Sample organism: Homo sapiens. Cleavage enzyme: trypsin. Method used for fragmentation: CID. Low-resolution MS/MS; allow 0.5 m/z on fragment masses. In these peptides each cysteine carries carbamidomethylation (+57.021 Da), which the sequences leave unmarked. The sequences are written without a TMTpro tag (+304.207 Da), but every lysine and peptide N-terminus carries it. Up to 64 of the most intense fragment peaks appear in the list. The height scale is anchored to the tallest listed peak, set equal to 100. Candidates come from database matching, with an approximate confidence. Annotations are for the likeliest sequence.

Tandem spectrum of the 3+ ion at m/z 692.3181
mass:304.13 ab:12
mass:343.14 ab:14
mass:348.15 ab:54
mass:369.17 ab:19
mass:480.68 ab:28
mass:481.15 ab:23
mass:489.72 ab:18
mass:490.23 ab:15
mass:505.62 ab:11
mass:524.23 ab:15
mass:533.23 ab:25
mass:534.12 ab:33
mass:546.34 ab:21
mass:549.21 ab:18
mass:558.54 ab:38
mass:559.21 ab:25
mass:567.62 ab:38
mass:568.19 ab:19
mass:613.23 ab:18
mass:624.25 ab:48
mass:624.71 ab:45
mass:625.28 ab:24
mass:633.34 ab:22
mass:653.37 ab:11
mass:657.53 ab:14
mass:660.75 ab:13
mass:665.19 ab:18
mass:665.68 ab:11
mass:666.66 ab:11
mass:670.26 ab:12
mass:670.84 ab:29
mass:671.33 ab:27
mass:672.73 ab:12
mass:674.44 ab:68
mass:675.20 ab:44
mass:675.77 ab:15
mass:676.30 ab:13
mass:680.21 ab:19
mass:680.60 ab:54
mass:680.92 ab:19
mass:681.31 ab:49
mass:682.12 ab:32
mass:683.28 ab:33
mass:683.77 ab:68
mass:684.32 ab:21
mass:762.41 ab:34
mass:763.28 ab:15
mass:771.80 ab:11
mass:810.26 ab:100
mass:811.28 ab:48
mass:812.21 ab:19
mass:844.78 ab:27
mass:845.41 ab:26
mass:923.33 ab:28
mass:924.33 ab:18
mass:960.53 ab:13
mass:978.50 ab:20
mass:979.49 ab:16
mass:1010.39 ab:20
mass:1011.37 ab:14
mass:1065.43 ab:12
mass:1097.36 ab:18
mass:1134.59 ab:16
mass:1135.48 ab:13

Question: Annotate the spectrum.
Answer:
m/z 304.13: y2+
m/z 534.12: y4+
m/z 681.31: y5+
m/z 810.26: y6+
m/z 923.33: y7+
m/z 1010.39: y8+
m/z 505.62: y8++
m/z 1097.36: y9+
m/z 549.21: y9++
m/z 657.53: y11++
m/z 546.34: b2+
m/z 762.41: b4+
m/z 978.50: b6+
m/z 1065.43: b7+
m/z 533.23: b7++
m/z 771.80: b11++
m/z 524.23: b7-H2O++
m/z 624.25: b9-H2O++
m/z 633.34: b3+ or b9++
m/z 763.28: b4+ M+1
m/z 811.28: y6+ M+1
m/z 924.33: y7+ M+1
m/z 979.49: b6+ M+1
m/z 1011.37: y8+ M+1

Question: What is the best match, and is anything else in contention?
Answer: QLSESESSLEM(+15.99)DDER (almost certain, 99%)